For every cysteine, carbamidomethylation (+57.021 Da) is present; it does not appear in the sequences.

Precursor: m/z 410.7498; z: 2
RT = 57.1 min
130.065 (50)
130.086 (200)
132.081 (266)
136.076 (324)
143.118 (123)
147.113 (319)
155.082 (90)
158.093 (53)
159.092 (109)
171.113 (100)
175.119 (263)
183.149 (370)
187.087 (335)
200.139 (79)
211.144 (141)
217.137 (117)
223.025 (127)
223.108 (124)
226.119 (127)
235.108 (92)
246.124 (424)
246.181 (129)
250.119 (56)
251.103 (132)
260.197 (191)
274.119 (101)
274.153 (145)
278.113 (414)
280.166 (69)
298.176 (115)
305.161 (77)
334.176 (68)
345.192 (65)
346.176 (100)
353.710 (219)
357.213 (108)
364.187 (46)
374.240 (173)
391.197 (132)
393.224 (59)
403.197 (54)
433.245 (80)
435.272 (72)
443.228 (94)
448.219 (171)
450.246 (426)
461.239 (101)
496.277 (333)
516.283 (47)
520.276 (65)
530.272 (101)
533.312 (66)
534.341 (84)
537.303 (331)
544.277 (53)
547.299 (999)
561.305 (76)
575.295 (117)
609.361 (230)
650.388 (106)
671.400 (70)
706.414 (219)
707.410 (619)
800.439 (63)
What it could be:
- IGIYNIK, 99%
Modified residues: none | Chemical formula: C39H65N9O10 | Monoisotopic mass: 819.4854 Da | Precursor error: -0.5 ppm | From protein: Protein transport protein SEC31 (KK1_021583, A0A151TLT5) | Residues: 331-337 | Organism: Cajanus cajan | Observed mass: 819.485 Da
Peak assignments:
147.11  y1
260.20  y2
374.24  y3
537.30  y4
650.39  y5
707.41  y6
171.11  b2
561.31  b5
130.09  y1-NH3
357.21  y3-NH3
520.28  y4-NH3
544.28  b5-NH3
143.12  a2
533.31  a5
334.18  int GIY
391.20  int IYN
448.22  int GIYN
136.08  immonium Y

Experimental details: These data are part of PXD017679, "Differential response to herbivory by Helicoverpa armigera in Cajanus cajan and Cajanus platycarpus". Organism of origin: Cajanus cajan. Recorded for this sample: material: leaf. The digestion used trypsin. Instrument used: Q Exactive HF.